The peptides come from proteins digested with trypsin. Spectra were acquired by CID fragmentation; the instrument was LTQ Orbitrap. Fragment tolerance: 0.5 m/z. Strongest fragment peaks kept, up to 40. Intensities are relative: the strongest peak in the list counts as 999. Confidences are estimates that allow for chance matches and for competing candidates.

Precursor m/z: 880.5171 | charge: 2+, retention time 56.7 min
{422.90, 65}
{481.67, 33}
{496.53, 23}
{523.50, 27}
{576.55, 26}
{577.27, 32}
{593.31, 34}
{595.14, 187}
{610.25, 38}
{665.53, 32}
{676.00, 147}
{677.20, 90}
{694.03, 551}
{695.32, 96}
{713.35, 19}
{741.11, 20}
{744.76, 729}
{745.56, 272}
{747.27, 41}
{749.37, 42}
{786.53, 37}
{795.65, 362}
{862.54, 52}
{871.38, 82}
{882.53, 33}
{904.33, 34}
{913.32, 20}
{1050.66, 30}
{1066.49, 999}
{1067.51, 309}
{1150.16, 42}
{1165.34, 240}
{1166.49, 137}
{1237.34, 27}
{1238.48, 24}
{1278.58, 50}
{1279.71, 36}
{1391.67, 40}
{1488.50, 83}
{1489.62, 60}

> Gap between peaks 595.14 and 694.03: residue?
The spacing of 98.89 matches valine (V), whose residue mass is 99.07.

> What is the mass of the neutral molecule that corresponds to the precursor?
1759.020 Da; that is (m/z − 1.00728) times 2.

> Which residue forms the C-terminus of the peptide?
The residue is arginine (R).

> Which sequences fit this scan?
1. AVTPILVPLFVSSFNR (99%)

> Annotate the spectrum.
- 577.27: b6-H2O
- 595.14: b6
- 610.25: y5
- 694.03: b7
- 744.76: y13^2+
- 795.65: y14^2+
- 871.38: prec-H2O^2+
- 904.33: b9
- 1066.49: y9
- 1067.51: y9 iso1
- 1165.34: y10
- 1166.49: y10 iso1
- 1278.58: y11
- 1279.71: y11 iso1
- 1391.67: y12
- 1488.50: y13
- 1489.62: y13 iso1

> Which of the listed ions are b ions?
b6, b7 and b9.